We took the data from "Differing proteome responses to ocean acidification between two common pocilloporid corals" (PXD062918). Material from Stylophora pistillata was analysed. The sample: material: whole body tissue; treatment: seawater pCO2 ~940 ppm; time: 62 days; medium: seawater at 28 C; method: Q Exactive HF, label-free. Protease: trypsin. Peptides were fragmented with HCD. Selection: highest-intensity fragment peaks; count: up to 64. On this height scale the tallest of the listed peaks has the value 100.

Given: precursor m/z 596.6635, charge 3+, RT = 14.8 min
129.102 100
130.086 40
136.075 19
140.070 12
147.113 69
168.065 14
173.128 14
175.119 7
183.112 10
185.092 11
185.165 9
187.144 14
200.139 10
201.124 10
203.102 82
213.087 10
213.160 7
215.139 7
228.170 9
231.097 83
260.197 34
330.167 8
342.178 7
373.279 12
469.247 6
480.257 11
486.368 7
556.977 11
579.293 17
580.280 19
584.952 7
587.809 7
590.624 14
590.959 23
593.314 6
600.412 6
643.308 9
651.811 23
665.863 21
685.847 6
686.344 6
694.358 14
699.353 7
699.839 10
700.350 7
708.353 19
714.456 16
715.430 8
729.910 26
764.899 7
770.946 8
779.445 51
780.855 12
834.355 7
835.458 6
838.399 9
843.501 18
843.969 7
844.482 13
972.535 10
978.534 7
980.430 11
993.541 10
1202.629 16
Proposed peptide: TEVKKTEEENNLLIK
Probability: 99%
Modified residues: none; Molecular formula: C77H134N20O28; Mass error: +0.6 ppm; Explained intensity: 66%; Backbone bonds with an ion: 13 of 14; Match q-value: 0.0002; Observed mass: 1786.969 Da
Fragment annotation:
- y(1), 147.113
- y(2), 260.197
- y(3), 373.279
- y(3)(2+), 187.144
- y(4), 486.368
- y(5), 600.412
- y(6), 714.456
- y(7), 843.501
- y(8), 972.535
- y(10), 1202.629
- y(11)(2+), 665.863
- y(12)(2+), 729.910
- y(13)(2+), 779.445
- y(14)(2+), 843.969
- b(2), 231.097
- b(3), 330.167
- b(11)(2+), 651.811
- b(12)(2+), 708.353
- b(13)(2+), 764.899
- y(1)-18, 129.102
- y(1)-17, 130.086
- y(14)-17(2+), 835.458
- b(2)-18, 213.087
- b(11)-17(2+), 643.308
- b(12)-18(2+), 699.353
- b(12)-17(2+), 699.839
- a(2), 203.102
- internal VK, 228.170
- internal NNL, 342.178